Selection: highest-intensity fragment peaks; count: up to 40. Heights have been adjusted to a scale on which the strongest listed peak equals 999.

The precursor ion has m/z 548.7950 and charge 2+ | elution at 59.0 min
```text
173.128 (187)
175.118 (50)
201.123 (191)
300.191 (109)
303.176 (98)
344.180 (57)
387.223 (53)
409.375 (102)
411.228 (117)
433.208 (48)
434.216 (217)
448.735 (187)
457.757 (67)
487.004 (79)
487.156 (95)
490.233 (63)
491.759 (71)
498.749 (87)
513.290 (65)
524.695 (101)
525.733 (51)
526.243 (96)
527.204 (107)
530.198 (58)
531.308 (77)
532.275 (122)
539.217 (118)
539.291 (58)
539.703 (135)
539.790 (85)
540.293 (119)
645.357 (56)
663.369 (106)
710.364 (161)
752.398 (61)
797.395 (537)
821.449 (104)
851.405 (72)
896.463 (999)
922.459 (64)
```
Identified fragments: 175.118 [y1] | 303.176 [y2] | 434.216 [y3] | 710.364 [y5] | 797.395 [y6] | 896.463 [y7] | 448.735 [y7²⁺] | 201.123 [b2] | 300.191 [b3] | 387.223 [b4] | 663.369 [b6] | 922.459 [b8] | 532.275 [b5-H2O] | 645.357 [b6-H2O] | 173.128 [a2] | 539.790 [parent-H2O²⁺]
First choice: TVVSYIMQR, 0.99
PTMs: none; Chemical formula: C48H81N13O14S; Intensity explained: 62%; Source protein: Serine incorporator 3 (SERINC3, Q13530); Protein positions: 50-58; Organism: Homo sapiens; Observed mass: 1095.575 Da

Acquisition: Species of origin: Homo sapiens. Conditions of this sample: material: tumor tissue; clinical group: clear cell renal cell carcinoma; extract: HLA class I peptides (W6/32 immunoprecipitation). No protease digestion was performed before the peptides were measured. Acquired on LTQ Orbitrap with CID.